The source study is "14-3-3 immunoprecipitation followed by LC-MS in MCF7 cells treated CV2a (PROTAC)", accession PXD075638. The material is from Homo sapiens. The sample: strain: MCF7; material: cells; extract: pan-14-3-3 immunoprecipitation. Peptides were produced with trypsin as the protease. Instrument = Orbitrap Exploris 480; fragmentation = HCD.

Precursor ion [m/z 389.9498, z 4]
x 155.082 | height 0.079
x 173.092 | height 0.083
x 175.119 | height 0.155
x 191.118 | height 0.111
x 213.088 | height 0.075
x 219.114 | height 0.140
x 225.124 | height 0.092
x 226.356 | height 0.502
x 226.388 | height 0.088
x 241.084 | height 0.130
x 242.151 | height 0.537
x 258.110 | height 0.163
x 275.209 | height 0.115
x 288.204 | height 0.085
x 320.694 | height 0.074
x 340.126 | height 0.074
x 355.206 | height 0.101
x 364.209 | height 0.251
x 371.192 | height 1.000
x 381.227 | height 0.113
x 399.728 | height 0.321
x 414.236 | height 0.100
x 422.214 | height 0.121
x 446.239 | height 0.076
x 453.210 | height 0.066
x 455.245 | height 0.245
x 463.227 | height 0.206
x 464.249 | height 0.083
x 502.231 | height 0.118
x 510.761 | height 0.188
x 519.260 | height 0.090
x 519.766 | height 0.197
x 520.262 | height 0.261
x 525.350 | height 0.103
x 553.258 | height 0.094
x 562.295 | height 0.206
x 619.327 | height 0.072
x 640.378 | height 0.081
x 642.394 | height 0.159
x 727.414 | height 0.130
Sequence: IQEMQEASDHLKK [confident]
Elemental formula: C65H109N19O23S; Monoisotopic mass: 1555.7664 Da; Error: +2.3 ppm; Source protein: Unconventional myosin-Vc (MYO5C, Q9NQX4); Position in protein: 1282-1294; Observed mass: 1555.770 Da; Order taken from the database: I1-Q2, H10-L11
Explained peaks: 275.21 (y2); 525.35 (y4); 640.38 (y5); 320.69 (y5^2+); 727.41 (y6); 364.21 (y6^2+); 399.73 (y7^2+); 464.25 (y8^2+); 242.15 (b2); 371.19 (b3); 502.23 (b4); 355.21 (y6-18^2+); 455.25 (y8-18^2+); 519.77 (y9-17^2+); 225.12 (b2-17); 258.11 (internal QE); 340.13 (internal SDH); 453.21 (internal SDHL)